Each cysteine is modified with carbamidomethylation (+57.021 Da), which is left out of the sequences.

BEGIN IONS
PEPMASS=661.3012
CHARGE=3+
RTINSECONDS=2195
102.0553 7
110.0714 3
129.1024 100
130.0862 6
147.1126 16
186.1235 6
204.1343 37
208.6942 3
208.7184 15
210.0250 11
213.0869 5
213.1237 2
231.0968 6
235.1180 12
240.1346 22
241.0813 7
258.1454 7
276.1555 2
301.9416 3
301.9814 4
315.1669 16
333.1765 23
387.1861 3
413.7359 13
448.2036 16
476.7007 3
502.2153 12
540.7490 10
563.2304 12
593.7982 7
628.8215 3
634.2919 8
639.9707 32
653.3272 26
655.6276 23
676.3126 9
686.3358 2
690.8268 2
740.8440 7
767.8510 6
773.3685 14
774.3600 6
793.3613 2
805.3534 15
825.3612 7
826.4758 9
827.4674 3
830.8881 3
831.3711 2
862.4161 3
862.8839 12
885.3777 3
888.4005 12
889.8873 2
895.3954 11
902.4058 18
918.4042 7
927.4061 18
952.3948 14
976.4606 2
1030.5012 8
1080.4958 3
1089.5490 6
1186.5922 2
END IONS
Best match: KEEDTGLEKM[+15.9949]EIDDEGK
Posterior probability: 0.99
Theoretical neutral mass: 1980.8834 Da
Precursor error: -0.8 ppm
Explained intensity: 73%
Bonds covered: 14 of 16
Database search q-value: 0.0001
Observed mass: 1980.882 Da
Annotated peaks:
ion	m/z
y1-H2O	129.1024
y2	204.1343
prec-CH4SO^3	639.9707
prec-NH3^3	655.6276
y3	333.1765
b2-H2O	240.1346
b8	902.4058
y16^2	927.4061
y3-H2O	315.1669
y1	147.1126
y4	448.2036
y7	805.3534
y8	952.3948
b7	773.3685
y5	563.2304
b4	502.2153
y15^2	862.8839
y8-CH4SO	888.4005
y9^2	540.7490
y6	676.3126
b9	1030.5012
b2	258.1454
b14^2	825.3612
E immonium	102.0553
y13^2	740.8440
b16^2	918.4042
y2-H2O	186.1235
y1-NH3	130.0862
b13^2	767.8510
b3	387.1861
y9	1080.4958
y8^2	476.7007
b8-NH3	885.3777
b15^2	889.8873

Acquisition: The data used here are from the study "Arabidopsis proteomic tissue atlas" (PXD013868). The biological source of the sample is Arabidopsis thaliana. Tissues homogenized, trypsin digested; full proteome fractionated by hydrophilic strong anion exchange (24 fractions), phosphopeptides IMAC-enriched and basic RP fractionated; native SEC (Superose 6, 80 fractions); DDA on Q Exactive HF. Sample conditions: strain: Columbia-0; genotype: wild type. Enzyme used for proteolysis: trypsin. Fragmentation was carried out by HCD, with Q Exactive HF as the instrument.